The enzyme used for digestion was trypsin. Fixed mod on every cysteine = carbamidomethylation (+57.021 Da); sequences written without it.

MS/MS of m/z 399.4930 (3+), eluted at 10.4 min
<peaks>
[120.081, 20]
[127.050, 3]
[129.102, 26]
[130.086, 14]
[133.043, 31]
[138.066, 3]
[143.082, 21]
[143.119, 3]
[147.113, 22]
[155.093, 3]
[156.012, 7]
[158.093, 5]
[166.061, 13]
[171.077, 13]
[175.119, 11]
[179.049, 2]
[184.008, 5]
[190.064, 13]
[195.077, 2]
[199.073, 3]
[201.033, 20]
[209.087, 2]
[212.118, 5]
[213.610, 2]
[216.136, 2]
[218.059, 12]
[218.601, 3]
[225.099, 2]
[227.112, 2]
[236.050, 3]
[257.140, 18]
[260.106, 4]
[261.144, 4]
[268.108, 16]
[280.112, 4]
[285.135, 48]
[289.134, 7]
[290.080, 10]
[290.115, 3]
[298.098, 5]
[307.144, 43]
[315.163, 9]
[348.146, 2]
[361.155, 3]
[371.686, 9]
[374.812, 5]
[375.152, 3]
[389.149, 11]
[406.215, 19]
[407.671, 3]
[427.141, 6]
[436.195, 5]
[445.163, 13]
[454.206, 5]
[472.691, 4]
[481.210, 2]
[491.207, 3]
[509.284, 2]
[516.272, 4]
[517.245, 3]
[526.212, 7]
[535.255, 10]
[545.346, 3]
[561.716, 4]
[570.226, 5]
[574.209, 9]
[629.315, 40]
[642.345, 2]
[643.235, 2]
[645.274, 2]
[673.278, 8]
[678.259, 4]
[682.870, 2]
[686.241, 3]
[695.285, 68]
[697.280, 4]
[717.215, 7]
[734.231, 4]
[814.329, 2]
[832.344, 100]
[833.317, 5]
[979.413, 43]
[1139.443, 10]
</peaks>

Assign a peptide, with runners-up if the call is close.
{"GCFHCEVCK": "99%"}

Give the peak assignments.
y_6 at 832.344; y_5 at 695.285; FH internal at 285.135; y_2 at 307.144; y_7 at 979.413; Imm-C(cam) at 133.043; y_1-H2O at 129.102; y_1 at 147.113; Imm-F at 120.081; y_3 at 406.215; FH-CO internal at 257.140; y_1-NH3 at 130.086; CFH internal at 445.163; a_2 at 190.064; b_2 at 218.059; CEV internal at 389.149; y_8 at 1139.443; y_4 at 535.255; CE internal at 290.080; FHCE internal at 574.209; y_2-H2O at 289.134; HCEV internal at 526.212; HCE internal at 427.141; HC internal at 298.098; y_8^2 at 570.226; y_5-NH3 at 678.259; y_8-NH3^2 at 561.716; VC internal at 260.106; y_2-NH3 at 290.115; y_6-H2O^2 at 407.671; y_4-H2O at 517.245; y_6-H2O at 814.329; y_5^2 at 348.146